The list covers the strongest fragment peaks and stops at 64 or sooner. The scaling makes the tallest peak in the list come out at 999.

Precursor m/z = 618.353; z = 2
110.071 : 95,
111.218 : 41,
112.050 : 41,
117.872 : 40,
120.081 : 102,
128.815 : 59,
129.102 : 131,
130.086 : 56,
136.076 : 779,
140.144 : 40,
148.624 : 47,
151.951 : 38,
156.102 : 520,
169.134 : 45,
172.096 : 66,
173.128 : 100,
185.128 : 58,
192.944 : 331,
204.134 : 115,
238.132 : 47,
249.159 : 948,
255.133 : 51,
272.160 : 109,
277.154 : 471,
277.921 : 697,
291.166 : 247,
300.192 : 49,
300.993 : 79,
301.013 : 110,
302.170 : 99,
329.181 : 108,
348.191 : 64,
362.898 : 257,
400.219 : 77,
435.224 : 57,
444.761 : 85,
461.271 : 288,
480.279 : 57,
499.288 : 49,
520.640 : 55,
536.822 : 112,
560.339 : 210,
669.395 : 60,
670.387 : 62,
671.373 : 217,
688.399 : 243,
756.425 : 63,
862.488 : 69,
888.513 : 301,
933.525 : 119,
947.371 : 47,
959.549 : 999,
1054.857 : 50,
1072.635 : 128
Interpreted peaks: 129.102 y1-H2O; 130.086 y1-NH3; 136.076 Y immonium; 185.128 LA internal; 204.134 y2; 249.159 a2; 272.160 y6-NH3^2; 277.154 b2; 291.166 y3; 329.181 K(+72.02)Q internal; 348.191 b3; 400.219 AK(+72.02)Q internal; 444.761 y8^2; 461.271 y5; 480.279 y9^2; 499.288 AK(+72.02)QV internal; 536.822 y10^2; 560.339 y6; 670.387 y7-H2O; 671.373 y7-NH3; 688.399 y7; 888.513 y8; 959.549 y9; 1072.635 y10
Proposed peptide: YLAK(+72.02)QVGLSGK (probable)
Mods: lactylation on K4
Explained intensity: 63%
Backbone bonds with an ion: 8 of 10
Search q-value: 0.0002

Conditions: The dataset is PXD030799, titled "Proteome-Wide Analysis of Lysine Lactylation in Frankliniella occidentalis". This one is from Frankliniella sp. BIOUG14947-G11. Sample details: material: whole insect; extract: anti-lactyllysine immunoaffinity enrichment. Cleavage enzyme: trypsin. The peptide ions were fragmented by HCD; the mass spectrometer was Q Exactive HF.